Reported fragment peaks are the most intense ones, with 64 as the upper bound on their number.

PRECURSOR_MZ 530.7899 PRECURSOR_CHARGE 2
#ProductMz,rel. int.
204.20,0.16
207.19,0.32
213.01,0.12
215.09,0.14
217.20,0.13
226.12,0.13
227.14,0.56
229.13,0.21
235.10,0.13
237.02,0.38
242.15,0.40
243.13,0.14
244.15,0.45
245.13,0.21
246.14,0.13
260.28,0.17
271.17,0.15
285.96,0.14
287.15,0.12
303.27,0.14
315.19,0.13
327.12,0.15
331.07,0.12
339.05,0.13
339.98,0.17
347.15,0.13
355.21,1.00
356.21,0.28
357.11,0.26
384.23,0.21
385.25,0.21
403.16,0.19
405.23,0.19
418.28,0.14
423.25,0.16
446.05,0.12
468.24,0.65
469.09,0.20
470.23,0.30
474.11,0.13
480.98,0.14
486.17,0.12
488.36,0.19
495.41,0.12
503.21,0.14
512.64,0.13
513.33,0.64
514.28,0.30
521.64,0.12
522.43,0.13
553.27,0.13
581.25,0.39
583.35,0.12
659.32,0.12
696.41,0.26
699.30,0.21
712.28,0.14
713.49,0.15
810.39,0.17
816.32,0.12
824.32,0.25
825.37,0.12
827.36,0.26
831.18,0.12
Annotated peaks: 237.02 y2 +MS | 227.14 b2 +IL | 355.21 b3 +Q | 468.24 b4 +L | 581.25 b5 +L | 696.41 b6 +D | 816.32 y7-H2O | 327.12 a3 | 521.64 precursor-H2O 2+ | 356.21 b3 isotope | 469.09 b4 isotope
Best match: ILQLLDQMS
Est. probability: 0.99
Alternatives: n/a
Modified residues: none; Elemental formula: C46H81N11O15S; Theoretical neutral mass: 1059.5634 Da; Precursor mass error: +1.7 ppm; Precursor neutral mass: 1059.565 Da

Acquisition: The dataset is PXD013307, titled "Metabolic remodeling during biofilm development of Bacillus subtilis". The sample analysed here came from Bacillus subtilis subsp. subtilis NCIB 3610 = ATCC 6051 = DSM 10. Time-resolved study of metabolic remodeling during pellicle biofilm development in Bacillus subtilis, combining metabolomics, transcriptomics and proteomics. Biofilm cells were sampled at time points from 8 to 32 hours of growth; these runs are proteomic analyses of late biofilm time points. Conditions of this sample: strain: NCIB 3610; material: pellicle biofilm cells; time: 32 h. The proteins were cleaved with trypsin. Which fragmentation method? HCD. Low-resolution MS/MS; allow 0.5 m/z on fragment masses.